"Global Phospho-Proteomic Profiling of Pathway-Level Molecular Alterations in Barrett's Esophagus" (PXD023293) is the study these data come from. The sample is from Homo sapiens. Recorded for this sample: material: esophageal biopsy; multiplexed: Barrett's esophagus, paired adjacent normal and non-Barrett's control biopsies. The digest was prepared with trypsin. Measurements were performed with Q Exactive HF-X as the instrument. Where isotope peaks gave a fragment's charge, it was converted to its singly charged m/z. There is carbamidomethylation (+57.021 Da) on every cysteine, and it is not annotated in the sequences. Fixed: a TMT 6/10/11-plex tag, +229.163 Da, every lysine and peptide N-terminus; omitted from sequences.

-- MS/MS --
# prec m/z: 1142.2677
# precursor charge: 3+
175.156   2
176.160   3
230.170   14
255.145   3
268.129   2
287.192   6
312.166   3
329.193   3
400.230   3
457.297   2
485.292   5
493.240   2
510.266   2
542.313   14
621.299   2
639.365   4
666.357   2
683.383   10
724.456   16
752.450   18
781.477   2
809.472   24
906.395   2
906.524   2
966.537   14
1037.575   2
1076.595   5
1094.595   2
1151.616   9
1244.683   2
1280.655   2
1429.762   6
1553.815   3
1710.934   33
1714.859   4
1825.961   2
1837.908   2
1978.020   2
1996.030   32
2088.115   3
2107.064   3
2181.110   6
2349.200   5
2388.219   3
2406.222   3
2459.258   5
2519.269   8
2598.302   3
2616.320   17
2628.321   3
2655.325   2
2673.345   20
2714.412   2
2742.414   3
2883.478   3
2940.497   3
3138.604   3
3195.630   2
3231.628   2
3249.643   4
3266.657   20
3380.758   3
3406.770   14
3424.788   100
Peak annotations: -
Proposed peptides: no confident match